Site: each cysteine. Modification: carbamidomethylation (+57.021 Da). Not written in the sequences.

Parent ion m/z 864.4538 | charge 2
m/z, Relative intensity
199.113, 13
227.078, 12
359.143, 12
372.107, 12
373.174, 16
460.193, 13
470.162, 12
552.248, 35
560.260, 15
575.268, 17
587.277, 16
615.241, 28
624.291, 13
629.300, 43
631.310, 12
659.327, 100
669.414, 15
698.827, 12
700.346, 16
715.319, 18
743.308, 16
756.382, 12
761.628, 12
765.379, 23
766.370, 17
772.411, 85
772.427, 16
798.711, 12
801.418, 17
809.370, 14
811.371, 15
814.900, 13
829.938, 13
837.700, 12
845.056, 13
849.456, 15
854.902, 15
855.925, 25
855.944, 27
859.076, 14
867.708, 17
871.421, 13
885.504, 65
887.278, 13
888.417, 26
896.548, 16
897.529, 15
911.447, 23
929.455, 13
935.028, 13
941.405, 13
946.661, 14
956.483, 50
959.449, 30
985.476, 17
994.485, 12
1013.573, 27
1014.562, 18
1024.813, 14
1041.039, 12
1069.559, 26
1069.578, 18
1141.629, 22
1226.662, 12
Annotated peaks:
| m/z | ion |
|---|---|
| 659.327 | y6 |
| 772.427 | y7 +L |
| 885.504 | y8 +L |
| 1013.573 | y9 +Q |
| 1141.629 | y10 +Q |
| 765.379 | y13(2+) +CEV |
| 814.900 | y14(2+) +V |
| 587.277 | b5 |
| 715.319 | b6 +Q |
| 956.483 | b8 +QL |
| 1069.578 | b9 +L |
| 756.382 | y13-H2O(2+) |
| 855.944 | p-NH3(2+) |
| 1014.562 | y9 M+1 |
Proposed peptide: VVCEVQQLLGDNVVR (very high, 99%)
PTMs: only the fixed ones
Monoisotopic mass: 1726.9036 Da
Error: -6.1 ppm
Share of listed intensity explained: 32%
Bond coverage: 7 of 14
Protein: ATP synthase subunit beta, chloroplastic (atpB, P31476)
Position in protein: 50-64
Measured neutral mass: 1726.893 Da

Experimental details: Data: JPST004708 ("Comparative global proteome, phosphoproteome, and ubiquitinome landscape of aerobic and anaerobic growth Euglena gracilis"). The specimen is from Euglena gracilis. The digestion used trypsin.